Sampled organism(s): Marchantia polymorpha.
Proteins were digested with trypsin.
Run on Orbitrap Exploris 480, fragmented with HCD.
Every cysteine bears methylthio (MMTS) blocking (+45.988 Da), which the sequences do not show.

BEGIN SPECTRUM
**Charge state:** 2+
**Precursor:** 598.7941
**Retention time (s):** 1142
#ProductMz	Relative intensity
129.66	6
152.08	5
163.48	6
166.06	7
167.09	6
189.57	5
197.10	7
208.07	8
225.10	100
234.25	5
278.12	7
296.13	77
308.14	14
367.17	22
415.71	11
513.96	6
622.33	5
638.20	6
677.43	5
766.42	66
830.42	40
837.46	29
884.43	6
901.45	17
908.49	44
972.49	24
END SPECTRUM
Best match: SHAAPPM[Oxidation]VSQR 80% / other 20%
Precursor neutral mass: 1195.574 Da
Marked peaks: y7 830.42 | y7^2 415.71 | y8 +A 901.45 | y9 +A 972.49 | b2 +SH 225.10 | b3 +A 296.13 | b4 +A 367.17 | y7-CH4SO 766.42 | y8-CH4SO 837.46 | y8-NH3 884.43 | y9-CH4SO 908.49 | b3-H2O 278.12 | a2 197.10